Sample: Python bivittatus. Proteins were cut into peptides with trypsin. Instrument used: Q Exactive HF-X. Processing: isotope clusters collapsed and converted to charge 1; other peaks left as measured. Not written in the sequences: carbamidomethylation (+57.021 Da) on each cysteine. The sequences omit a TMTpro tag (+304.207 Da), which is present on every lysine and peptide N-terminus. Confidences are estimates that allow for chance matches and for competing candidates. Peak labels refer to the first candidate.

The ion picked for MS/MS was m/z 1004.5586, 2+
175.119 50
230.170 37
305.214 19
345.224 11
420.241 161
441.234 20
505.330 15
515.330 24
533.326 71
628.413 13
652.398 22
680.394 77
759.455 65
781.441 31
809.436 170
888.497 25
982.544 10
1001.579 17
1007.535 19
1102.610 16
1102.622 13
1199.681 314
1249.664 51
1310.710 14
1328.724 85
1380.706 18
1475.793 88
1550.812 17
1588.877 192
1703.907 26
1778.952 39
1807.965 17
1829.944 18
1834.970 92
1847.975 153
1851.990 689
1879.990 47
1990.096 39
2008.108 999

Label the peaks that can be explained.
175.12: y1, 345.22: y3, 515.33: y5, 628.41: y6, 759.46: y7, 888.50: y8, 1001.58: y9, 1102.62: y10, 1199.68: y11, 1328.72: y12, 1475.79: y13, 1588.88: y14, 420.24: b1, 533.33: b2, 680.39: b3, 809.44: b4, 1007.54: b6, 1249.66: b8, 1380.71: b9, 1550.81: b11, 1310.71: y12-H2O, 1102.61: b7-H2O, 505.33: a2, 652.40: a3, 781.44: a4, 2008.11: prec, 441.23: int EPTI, 305.21: intact tag

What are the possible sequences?
  DLFEPTIEMLGLGIR - 99%

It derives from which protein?
Glutathione hydrolase 5 proenzyme isoform X1 (GGT5, A0A9F5J2L0), residues 120 to 134.

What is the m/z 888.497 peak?
The peak at m/z 888.497 belongs to y8, i.e. the last 8 residues (EMLGLGIR), charge 1+.

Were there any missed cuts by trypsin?
No.